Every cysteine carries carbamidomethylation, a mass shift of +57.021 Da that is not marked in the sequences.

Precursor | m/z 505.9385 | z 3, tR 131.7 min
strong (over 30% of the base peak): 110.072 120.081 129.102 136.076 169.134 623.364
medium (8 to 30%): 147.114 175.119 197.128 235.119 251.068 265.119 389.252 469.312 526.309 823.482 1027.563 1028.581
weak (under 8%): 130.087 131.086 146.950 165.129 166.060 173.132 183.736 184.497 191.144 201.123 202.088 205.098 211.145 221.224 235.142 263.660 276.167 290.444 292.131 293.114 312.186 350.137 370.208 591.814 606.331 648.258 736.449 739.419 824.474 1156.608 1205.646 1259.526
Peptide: PVYEGFSLPHLTR
Conf.: high
Other candidates: none
Modified residues: none; Molecular formula: C71H106N18O19; Calculated mass: 1514.7882 Da; Error: +3.6 ppm; From protein: Actin-related protein 2 (ACTR2, P61160); Residues: 168-180
Fragment ions:
H immonium 110.072
F immonium 120.081
Y immonium 136.076
a2 169.134
y1 175.119
b2 197.128
SL internal 201.123
GF internal 205.098
LP internal 211.145
PH internal 235.119
y4²⁺ 263.660
YE-CO internal 265.119
y2 276.167
GFS internal 292.131
YE internal 293.114
y5²⁺ 312.186
YEG internal 350.137
y3 389.252
y4 526.309
y5-NH3 606.331
y5 623.364
y6 736.449
y7 823.482
y9 1027.563
y10 1156.608

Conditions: Source organism: Homo sapiens. Sample details: material: colon mucosa biopsy; clinical group: rheumatoid arthritis, gastrointestinal healthy; method: label-free LC-MS/MS, Q Exactive Plus, positive DDA. Fragmentation was carried out by HCD.